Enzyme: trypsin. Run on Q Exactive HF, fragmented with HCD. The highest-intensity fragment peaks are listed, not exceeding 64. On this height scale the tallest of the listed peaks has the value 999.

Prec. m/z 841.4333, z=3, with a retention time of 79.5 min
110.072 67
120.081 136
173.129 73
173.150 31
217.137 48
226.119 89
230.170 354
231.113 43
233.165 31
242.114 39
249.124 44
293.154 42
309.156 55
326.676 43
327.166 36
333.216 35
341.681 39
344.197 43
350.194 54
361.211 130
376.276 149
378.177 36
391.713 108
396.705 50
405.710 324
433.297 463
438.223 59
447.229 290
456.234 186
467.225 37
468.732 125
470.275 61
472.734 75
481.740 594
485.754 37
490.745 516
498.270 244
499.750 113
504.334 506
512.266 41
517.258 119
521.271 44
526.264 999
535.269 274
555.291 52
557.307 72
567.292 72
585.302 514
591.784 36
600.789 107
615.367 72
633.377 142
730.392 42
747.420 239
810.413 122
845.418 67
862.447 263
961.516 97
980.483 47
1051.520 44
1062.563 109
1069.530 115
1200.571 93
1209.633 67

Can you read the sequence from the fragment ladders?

The precursor sits at m/z 841.4333 with charge 3+, so the neutral mass is 2521.278 Da.

y series read C-terminus first; origin at water plus a proton (19.018):
y1 376.276: +357.258 = K(+229.16)
y2 433.297: +57.021 = G
y3 504.334: +71.037 = A
y4 633.377: +129.043 = E
y5 747.420: +114.043 = N
y6 862.447: +115.027 = D
y7 961.516: +99.069 = V
y8 1062.563: +101.047 = T
y9 1209.633: +147.070 = F
Between the last y ion and the whole peptide (MH+): 1312.65 = residues not identified by this step

b series from the N-terminal end, starting value H+ (1.007):
b1 361.211: +360.204 = M with the terminal +229.16
b2 498.270: +137.059 = H
b3 585.302: +87.032 = S
b5 810.413: +225.111 = a gap, perhaps P + Q
b? 1069.530: +259.117 = a gap, perhaps C(+57.02) + V, or M + Q
b? 1200.571: +131.041 = M

Between the cleavages of b 1200.571 and y 1209.633, by the precursor mass: 113.09 = L/I

What the steps support is [+229.1629]-MHS(225.111 Da)(259.117 Da)MLFTVDNEAGK[+229.1629]; they leave the rest open. L = Leu or Ile.

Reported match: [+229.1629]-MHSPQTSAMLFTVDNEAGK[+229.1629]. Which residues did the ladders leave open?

PQ weighs 225.111, for the gap of 225.111.
TSA weighs 259.117, for the gap of 259.117.
The peptide's calculated mass is 2521.271 Da.

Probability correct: 0.99
Fragment annotation: [(526.26, "b8-H2O(2+)"), (490.75, "b7-H2O(2+)"), (585.30, "b3"), (504.33, "y3"), (433.30, "y2"), (230.17, "intact tag"), (405.71, "b5(2+)"), (447.23, "b6-H2O(2+)"), (535.27, "b8(2+)"), (862.45, "y6"), (498.27, "b2"), (747.42, "y5"), (456.23, "b6(2+)"), (376.28, "y1"), (633.38, "y4"), (120.08, "Imm-F"), (361.21, "b1"), (810.41, "b5"), (1069.53, "b8"), (499.75, "b7(2+)"), (1062.56, "y8"), (600.79, "b9(2+)"), (961.52, "y7"), (1200.57, "b9"), (226.12, "internal-PQ"), (557.31, "a3"), (615.37, "y4-H2O"), (567.29, "b3-H2O"), (1209.63, "y9"), (110.07, "Imm-H"), (845.42, "y6-NH3"), (470.28, "a2"), (309.16, "internal-PQT-H2O"), (396.71, "b5-H2O(2+)"), (980.48, "b7-H2O"), (249.12, "internal-FT"), (1051.52, "b8-H2O"), (231.11, "internal-FT-H2O"), (730.39, "y5-NH3"), (293.15, "b3(2+)"), (341.68, "b4(2+)"), (591.78, "b9-H2O(2+)"), (327.17, "internal-PQT"), (333.22, "a1")]